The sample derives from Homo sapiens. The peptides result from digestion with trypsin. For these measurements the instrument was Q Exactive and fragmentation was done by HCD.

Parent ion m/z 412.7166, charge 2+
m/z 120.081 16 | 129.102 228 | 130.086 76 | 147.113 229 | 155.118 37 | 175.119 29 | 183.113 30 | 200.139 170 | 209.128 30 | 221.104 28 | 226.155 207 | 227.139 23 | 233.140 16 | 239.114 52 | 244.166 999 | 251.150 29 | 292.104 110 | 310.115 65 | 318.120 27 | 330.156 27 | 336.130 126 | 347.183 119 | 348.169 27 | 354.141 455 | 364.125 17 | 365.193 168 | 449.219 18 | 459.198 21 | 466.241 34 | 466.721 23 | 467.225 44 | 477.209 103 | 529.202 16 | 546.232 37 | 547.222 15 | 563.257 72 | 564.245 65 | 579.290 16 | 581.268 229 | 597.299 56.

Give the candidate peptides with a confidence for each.
NIHTDPK
ID confidence: high

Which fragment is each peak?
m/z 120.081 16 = ? | 129.102 228 = y1-H2O | 130.086 76 = y1-NH3 | 147.113 229 = y1 | 155.118 37 = ? | 175.119 29 = ? | 183.113 30 = ? | 200.139 170 = a2 | 209.128 30 = ? | 221.104 28 = int(HT-H2O) | 226.155 207 = y2-H2O | 227.139 23 = y2-NH3 | 233.140 16 = ? | 239.114 52 = int(HT) | 244.166 999 = y2 | 251.150 29 = int(IH) | 292.104 110 = ? | 310.115 65 = ? | 318.120 27 = ? | 330.156 27 = ? | 336.130 126 = int(HTD-H2O) | 347.183 119 = b3-H2O | 348.169 27 = b3-NH3 | 354.141 455 = int(HTD) | 364.125 17 = ? | 365.193 168 = b3 | 449.219 18 = b4-NH3 | 459.198 21 = ? | 466.241 34 = b4 | 466.721 23 = ? | 467.225 44 = int(IHTD) | 477.209 103 = ? | 529.202 16 = ? | 546.232 37 = ? | 547.222 15 = ? | 563.257 72 = b5-H2O | 564.245 65 = b5-NH3 | 579.290 16 = y5-H2O | 581.268 229 = b5 | 597.299 56 = y5.

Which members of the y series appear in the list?
y1, y2 and y5.

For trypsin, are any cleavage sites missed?
Count: 0.